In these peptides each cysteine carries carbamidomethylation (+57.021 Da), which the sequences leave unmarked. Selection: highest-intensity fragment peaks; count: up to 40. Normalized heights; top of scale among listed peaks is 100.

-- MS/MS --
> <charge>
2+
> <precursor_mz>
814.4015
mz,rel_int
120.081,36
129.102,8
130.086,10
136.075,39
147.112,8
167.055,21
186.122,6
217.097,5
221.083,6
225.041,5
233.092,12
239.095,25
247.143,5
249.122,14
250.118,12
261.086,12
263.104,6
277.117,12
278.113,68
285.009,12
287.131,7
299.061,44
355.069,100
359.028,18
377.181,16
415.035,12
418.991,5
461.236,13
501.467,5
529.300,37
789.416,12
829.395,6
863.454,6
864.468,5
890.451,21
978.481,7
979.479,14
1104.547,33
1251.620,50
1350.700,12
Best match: YNVFDVTSQLQEGK
Probability: 0.99
Mass error: -0.3 ppm | Bond coverage: 7 of 13 | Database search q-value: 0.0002 | From protein: alpha-L-rhamnosidase (Fjoh_4080, A5FCI1) | Protein positions: 218-231 | Precursor neutral mass: 1626.788 Da | Residues the ladder does not order: Y1-N2, D5-V6, S8-L10, Q11-G13
Annotated peaks:
120.081  immonium F
129.102  y1-H2O
130.086  y1-NH3
136.075  immonium Y
147.112  y1
186.122  y2-H2O
247.143  int VF
250.118  a2
261.086  b2-NH3
263.104  int FD
278.113  b2
377.181  b3
461.236  y4
789.416  y7
890.451  y8
1104.547  y10
1251.620  y11
1350.700  y12

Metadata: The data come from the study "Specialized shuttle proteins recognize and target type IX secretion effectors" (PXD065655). The sample material stems from Flavobacterium johnsoniae. Sample details: strain: CJ1827 (streptomycin-resistant derivative of ATCC 17061); material: cell lysate; medium: Casitone Yeast Extract (CYE); extract: anti-GFP co-immunoprecipitation after DSSO cross-linking. The enzyme used for digestion was trypsin. MS/MS acquired on Q Exactive Plus. Fragment m/z values are singly charged equivalents where a charge could be assigned, and as recorded otherwise.